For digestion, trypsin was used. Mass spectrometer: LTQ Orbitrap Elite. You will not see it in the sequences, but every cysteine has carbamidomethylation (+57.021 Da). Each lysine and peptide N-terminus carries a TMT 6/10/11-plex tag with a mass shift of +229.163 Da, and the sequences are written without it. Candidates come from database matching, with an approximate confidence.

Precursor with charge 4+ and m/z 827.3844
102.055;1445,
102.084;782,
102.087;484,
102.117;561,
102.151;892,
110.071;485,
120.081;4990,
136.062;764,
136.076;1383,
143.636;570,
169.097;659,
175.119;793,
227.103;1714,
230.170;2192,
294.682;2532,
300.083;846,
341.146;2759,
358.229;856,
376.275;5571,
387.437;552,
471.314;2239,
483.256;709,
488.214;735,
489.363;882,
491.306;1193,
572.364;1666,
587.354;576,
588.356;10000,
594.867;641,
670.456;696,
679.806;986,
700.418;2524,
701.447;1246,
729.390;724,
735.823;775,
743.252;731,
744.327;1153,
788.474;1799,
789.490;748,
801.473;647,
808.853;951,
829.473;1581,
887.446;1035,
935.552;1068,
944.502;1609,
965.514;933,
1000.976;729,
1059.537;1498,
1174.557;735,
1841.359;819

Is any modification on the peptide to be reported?
Yes: phosphorylation on S9.

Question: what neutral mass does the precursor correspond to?
3305.508 Da. Working: subtract the proton mass 1.00728 from the m/z, then multiply by 4.

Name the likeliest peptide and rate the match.
QITQEDDDS(+79.97)DEEVAPENFFSLPDK
Confidence: firm, 99%

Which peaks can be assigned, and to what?
588.36 = y3; 376.28 = y1; 120.08 = imm. F; 341.15 = internal PEN; 294.68 = y3^2+; 700.42 = b4; 471.31 = b2; 230.17 = intact tag; 788.47 = y5; 227.10 = internal PE; 572.36 = b3; 944.50 = b6; 829.47 = b5; 1059.54 = b7; 102.06 = imm. E; 701.45 = y4; 491.31 = y2; 935.55 = y6; 358.23 = b1; 488.21 = internal PENF; 1174.56 = b8; 169.10 = internal AP; 801.47 = a5

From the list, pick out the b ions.
b1, b2, b3, b4, b5, b6, b7 and b8.